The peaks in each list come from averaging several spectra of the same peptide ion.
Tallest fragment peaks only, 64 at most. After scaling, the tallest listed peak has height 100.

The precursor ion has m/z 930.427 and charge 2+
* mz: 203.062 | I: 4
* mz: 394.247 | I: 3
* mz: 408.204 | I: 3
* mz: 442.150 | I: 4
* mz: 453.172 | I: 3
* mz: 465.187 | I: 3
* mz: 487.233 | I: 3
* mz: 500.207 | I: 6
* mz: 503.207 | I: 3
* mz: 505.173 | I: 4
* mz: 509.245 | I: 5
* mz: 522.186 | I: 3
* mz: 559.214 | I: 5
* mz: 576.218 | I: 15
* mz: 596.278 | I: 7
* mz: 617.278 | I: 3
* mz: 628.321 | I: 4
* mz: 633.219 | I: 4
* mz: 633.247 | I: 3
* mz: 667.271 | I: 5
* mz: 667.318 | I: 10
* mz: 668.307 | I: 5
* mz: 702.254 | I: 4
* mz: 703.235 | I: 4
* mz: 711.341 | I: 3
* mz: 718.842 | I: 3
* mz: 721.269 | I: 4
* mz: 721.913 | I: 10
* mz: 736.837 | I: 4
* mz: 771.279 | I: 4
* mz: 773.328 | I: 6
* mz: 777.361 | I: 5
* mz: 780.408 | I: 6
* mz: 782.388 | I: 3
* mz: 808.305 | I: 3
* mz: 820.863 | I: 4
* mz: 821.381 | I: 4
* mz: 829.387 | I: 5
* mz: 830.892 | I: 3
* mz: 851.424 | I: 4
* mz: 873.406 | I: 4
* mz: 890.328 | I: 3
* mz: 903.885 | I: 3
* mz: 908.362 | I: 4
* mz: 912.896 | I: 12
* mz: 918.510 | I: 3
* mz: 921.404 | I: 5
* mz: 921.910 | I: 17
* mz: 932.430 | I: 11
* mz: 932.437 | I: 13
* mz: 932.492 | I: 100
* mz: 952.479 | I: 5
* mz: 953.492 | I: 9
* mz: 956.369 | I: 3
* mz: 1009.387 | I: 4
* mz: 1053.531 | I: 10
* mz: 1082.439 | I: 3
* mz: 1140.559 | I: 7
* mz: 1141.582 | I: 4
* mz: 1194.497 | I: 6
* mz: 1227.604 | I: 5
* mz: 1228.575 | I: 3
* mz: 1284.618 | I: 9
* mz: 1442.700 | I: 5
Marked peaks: 408.204 y4; 509.245 y5 +T; 596.278 y6 +S; 667.318 y7 +A; 780.408 y8 +I; 851.424 y9 +A; 952.479 y10 +T; 1053.531 y11 +T; 1140.559 y12 +S; 1227.604 y13 +S; 1284.618 y14 +G; 1442.700 y16 +SA; 829.387 y18++ +SQ; 203.062 b2 +DS; 505.173 b5 +SQS; 576.218 b6 +A; 633.247 b7 +G; 908.362 b10 +SST; 1009.387 b11 +T; 777.361 y17-NH3++; 820.863 y18-NH3++; 559.214 b6-NH3; 702.254 b8-H2O; 703.235 b8-NH3; 890.328 b10-H2O; 921.404 prec-H2O++; 921.910 prec-NH3++
Plausible peptides:
#1 DSSQSAGSSTTAIASTSSSK (99%)
Elemental formula: C71H122N22O36 | Explained intensity: 37% | Bonds covered: 14 of 19 | Residues the ladder does not order: D1-S2, S3-Q4, S17-K20

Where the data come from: Derived from Zea mays. The data were collected using CID fragmentation.